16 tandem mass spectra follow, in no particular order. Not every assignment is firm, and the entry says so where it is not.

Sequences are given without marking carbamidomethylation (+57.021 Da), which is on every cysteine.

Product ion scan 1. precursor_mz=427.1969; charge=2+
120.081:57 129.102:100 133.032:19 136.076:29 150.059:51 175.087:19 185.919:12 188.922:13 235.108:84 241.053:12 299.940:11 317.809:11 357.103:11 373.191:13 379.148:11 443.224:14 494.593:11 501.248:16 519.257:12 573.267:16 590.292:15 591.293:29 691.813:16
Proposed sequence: DFKQANM (prob. 85%) / other (prob. 15%)
Modified residues: none
Chemical formula: C36H56N10O12S
Calculated mass: 852.3800 Da
Matched intensity: 50%
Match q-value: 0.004
Order not fixed by the main ion series: D1-F2, K3-Q4
Fragment assignments: 150.06 (y1), 591.29 (y5), 519.26 (b4), 590.29 (b5), 373.19 (b3-H2O), 501.25 (b4-H2O), 573.27 (b5-NH3), 235.11 (a2), 120.08 (Imm-F)

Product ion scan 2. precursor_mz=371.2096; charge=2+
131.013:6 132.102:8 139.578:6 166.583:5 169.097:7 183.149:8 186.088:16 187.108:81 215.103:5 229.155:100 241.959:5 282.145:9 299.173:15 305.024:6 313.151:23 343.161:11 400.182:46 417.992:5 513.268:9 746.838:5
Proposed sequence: DVQGLPI (prob. 90%)
Modified residues: none
Chemical formula: C33H56N8O11
Calculated mass: 740.4069 Da
Matched intensity: 77%
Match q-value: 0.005
Order not fixed by the main ion series: D1-V2
Fragment assignments: 132.10 (y1), 229.16 (y2), 215.10 (b2), 343.16 (b3), 400.18 (b4), 513.27 (b5), 187.11 (a2), 186.09 (internal QG), 299.17 (internal QGL)

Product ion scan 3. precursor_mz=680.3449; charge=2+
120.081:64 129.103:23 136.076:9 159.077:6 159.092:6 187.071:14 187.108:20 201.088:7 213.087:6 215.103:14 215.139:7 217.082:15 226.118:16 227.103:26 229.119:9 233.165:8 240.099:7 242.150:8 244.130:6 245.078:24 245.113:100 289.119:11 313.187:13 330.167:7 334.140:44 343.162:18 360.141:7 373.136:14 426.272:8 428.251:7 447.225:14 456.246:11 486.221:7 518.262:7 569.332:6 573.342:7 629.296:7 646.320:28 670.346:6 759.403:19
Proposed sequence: DAFLQALIDEQP (prob. 98%)
Modified residues: none
Chemical formula: C61H94N14O21
Calculated mass: 1358.6718 Da
Matched intensity: 45%
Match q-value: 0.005
Order not fixed by the main ion series: D1-A2, Q5-A6, I8-E10, Q11-P12
Fragment assignments: 244.13 (y2), 187.07 (b2), 334.14 (b3), 447.23 (b4), 646.32 (b6), 759.40 (b7), 226.12 (y2-H2O), 227.10 (y2-NH3), 629.30 (b6-NH3), 159.08 (a2), 313.19 (internal LQA), 373.14 (internal DEQ), 426.27 (internal LQAL), 486.22 (internal IDEQ), 120.08 (Imm-F)

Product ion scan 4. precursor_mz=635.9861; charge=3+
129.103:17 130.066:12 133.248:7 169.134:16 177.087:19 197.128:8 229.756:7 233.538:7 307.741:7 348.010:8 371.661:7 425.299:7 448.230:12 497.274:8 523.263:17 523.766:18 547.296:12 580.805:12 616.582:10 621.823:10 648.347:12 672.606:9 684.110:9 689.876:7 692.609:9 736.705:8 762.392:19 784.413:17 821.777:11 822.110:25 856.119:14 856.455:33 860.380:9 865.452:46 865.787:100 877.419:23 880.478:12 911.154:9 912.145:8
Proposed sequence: DGTKLWTGGLDNTVRSW (prob. 90%)
Modified residues: none
Chemical formula: C84H128N24O27
Calculated mass: 1904.9381 Da
Matched intensity: 16%
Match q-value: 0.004
Order not fixed by the main ion series: D1-L10, R15-W17
Fragment assignments: 448.23 (y3), 547.30 (y4), 648.35 (y5), 762.39 (y6), 877.42 (y7), 860.38 (y7-NH3), 497.27 (b5-H2O)

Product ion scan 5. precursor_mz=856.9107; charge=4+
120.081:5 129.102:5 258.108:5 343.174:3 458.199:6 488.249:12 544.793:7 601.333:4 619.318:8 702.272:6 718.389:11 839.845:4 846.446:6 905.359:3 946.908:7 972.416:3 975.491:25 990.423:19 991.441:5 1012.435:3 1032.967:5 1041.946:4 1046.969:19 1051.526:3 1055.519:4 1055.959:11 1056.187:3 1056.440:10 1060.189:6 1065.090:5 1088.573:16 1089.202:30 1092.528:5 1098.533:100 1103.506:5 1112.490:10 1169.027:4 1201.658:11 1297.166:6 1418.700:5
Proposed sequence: DDTQPSSISSVDSM[Oxidation]VSHTFSVIKNVGNPSKTSG (prob. 60%) / other (prob. 40%)
Fragment assignments: 846.45 (y9), 1088.57 (y11), 544.79 (y11(2+)), 1201.66 (y12), 601.33 (y12(2+)), 1112.49 (b21(2+)), 1169.03 (b22(2+)), 1103.51 (b21-H2O(2+)), 120.08 (Imm-F)

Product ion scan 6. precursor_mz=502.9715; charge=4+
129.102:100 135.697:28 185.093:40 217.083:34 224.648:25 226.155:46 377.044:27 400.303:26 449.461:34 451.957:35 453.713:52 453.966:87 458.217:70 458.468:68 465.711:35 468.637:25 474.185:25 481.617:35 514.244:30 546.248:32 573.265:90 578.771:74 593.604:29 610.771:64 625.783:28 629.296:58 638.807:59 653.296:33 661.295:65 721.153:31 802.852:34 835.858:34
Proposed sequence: no confident match

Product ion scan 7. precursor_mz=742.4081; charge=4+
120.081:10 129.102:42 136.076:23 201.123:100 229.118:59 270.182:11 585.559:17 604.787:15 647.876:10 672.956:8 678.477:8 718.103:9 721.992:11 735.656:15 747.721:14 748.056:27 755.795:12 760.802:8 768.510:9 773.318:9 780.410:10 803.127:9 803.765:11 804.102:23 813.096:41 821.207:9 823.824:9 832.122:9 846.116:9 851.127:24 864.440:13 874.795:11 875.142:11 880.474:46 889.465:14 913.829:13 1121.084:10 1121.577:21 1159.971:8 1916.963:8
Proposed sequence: unidentified

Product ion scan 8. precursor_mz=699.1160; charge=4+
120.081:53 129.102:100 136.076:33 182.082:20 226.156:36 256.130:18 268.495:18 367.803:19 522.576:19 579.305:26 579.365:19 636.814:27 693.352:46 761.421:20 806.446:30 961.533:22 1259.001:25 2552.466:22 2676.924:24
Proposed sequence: DSKNKAQTVADNIFNSVSAPKIPSVY (prob. 60%) / other (prob. 40%)
Fragment assignments: 182.08 (y1), 961.53 (y9), 761.42 (y14(2+)), 636.81 (b12(2+)), 693.35 (b13(2+)), 256.13 (internal SAP), 120.08 (Imm-F), 136.08 (Imm-Y)

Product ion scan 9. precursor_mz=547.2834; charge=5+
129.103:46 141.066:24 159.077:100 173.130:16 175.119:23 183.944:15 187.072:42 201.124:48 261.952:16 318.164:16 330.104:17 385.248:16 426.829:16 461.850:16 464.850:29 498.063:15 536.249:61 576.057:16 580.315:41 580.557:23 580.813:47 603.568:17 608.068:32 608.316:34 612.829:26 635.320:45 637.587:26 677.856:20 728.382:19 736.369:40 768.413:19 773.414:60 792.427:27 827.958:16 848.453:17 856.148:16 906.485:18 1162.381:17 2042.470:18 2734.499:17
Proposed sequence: DAVEPVLRLMQRDDVMKTVETMR (prob. 90%)
Modified residues: none
Chemical formula: C114H198N34O37S3
Calculated mass: 2731.3819 Da
Matched intensity: 34%
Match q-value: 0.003
Order not fixed by the main ion series: D1-A2, V3-E4, P5-K17, E20-M22
Fragment assignments: 175.12 (y1), 536.25 (y4), 635.32 (y5), 318.16 (y5(2+)), 736.37 (y6), 773.41 (y19(3+)), 187.07 (b2), 159.08 (a2)

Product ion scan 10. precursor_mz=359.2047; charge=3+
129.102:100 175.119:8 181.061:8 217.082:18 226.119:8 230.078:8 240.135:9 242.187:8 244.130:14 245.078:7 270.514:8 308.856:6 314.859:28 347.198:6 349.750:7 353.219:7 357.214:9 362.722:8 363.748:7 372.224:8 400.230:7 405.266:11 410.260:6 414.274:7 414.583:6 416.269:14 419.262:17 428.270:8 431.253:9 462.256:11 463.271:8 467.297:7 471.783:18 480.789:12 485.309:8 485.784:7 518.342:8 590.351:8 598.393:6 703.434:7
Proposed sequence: DEKLKDKIS (prob. 99%)
Modified residues: none
Chemical formula: C46H82N12O17
Calculated mass: 1074.5921 Da
Matched intensity: 27%
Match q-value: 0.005
Order not fixed by the main ion series: D6-I8
Fragment assignments: 462.26 (y4), 590.35 (y5), 703.43 (y6), 416.27 (y7(2+)), 480.79 (y8(2+)), 245.08 (b2), 485.78 (b8(2+)), 471.78 (y8-H2O(2+)), 217.08 (a2), 357.21 (internal LKD), 372.22 (internal KDK), 485.31 (internal KLKD)

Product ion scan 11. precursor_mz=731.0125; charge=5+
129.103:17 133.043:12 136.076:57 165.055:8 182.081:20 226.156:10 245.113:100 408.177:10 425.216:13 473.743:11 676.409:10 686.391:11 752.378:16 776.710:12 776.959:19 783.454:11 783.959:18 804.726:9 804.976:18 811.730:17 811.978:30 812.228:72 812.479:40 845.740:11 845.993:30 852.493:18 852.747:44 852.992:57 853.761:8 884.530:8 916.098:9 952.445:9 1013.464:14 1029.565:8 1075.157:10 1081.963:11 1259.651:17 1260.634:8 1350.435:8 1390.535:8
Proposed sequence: DVYRAFPPLAEPKFAKPKPEIKPLRQILYPE (prob. 60%) / other (prob. 40%)
Fragment assignments: 245.11 (y2), 408.18 (y3), 752.38 (b6), 425.22 (b7(2+)), 473.74 (b8(2+)), 1259.65 (b11), 1081.96 (b28(3+)), 676.41 (y11-H2O(2+)), 136.08 (Imm-Y)

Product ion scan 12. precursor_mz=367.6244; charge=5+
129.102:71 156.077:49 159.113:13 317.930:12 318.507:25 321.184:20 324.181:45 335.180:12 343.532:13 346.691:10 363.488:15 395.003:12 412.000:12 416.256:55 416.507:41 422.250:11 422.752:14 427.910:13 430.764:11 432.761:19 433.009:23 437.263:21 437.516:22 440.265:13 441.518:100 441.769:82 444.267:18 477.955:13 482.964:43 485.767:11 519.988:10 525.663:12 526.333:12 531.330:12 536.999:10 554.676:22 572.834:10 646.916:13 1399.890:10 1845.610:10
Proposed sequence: unidentified

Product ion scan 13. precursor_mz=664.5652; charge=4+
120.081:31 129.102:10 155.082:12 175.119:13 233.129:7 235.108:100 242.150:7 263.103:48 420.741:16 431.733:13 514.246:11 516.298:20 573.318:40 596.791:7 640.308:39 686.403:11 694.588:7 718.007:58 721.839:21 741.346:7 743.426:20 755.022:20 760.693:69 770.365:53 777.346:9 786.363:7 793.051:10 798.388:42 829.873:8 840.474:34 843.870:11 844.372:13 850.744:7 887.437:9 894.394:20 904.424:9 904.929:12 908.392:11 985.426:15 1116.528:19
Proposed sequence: not identified

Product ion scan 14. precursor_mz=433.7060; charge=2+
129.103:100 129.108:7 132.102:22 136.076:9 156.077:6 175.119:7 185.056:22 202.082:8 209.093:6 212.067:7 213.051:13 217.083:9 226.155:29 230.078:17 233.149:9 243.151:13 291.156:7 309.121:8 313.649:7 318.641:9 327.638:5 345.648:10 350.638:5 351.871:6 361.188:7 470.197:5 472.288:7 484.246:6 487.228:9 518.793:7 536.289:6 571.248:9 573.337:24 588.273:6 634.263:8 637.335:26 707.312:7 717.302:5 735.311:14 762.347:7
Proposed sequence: DNTRM[Oxidation]TL (prob. 95%)
Modified residues: oxidation on M5
Chemical formula: C33H59N11O14S
Calculated mass: 865.3964 Da
Matched intensity: 40%
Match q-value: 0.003
Order not fixed by the main ion series: D1-N2
Fragment assignments: 132.10 (y1), 233.15 (y2), 536.29 (y4), 637.34 (y5), 230.08 (b2), 487.23 (b4), 634.26 (b5), 735.31 (b6), 472.29 (y4-CH4SO), 573.34 (y5-CH4SO), 212.07 (b2-H2O), 213.05 (b2-NH3), 470.20 (b4-NH3), 309.12 (b5-NH3(2+)), 717.30 (b6-H2O), 202.08 (a2), 707.31 (a6)

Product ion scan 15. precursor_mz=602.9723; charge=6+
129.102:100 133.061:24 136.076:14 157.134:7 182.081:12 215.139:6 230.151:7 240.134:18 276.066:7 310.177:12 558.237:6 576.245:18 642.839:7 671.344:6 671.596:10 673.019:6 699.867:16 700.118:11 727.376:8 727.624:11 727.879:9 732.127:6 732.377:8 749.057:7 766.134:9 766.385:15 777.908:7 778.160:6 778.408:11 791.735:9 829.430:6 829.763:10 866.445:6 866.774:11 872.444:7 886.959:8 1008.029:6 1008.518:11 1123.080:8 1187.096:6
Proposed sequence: DCTKAIELDDKYVKAYKRRAQSYEEIEKY (prob. 60%) / other (prob. 40%)
Fragment assignments: 182.08 (y1), 310.18 (y2), 276.07 (b2), 576.25 (b5), 558.24 (b5-H2O), 136.08 (Imm-Y)

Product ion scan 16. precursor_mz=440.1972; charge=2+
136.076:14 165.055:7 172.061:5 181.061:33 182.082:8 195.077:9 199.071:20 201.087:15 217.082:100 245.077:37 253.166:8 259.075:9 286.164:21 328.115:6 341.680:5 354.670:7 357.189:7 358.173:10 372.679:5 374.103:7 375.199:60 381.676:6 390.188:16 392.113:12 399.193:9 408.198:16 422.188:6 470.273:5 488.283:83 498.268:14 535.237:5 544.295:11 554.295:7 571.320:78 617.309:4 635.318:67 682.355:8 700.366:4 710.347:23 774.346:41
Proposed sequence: DEM[Oxidation]IREA (prob. 70%) / other (prob. 30%)
Fragment assignments: 375.20 (y3), 488.28 (y4), 635.32 (y5), 245.08 (b2), 392.11 (b3), 201.09 (y2-H2O), 357.19 (y3-H2O), 358.17 (y3-NH3), 470.27 (y4-H2O), 571.32 (y5-CH4SO), 617.31 (y5-H2O), 700.37 (y6-CH4SO), 328.12 (b3-CH4SO), 374.10 (b3-H2O), 217.08 (a2), 408.20 (precursor-CH4SO(2+))

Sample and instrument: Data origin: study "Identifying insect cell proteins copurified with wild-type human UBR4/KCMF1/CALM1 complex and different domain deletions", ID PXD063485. Species sampled: Trichoplusia ni. Sample details: strain: High Five cells; material: purified recombinant human UBR4/KCMF1/CALM1 complex with copurified insect proteins; extract: HisTrap affinity and size-exclusion purification. The digest was prepared with Asp-N. Peptides were fragmented with HCD and the spectra were recorded on Orbitrap Exploris 480.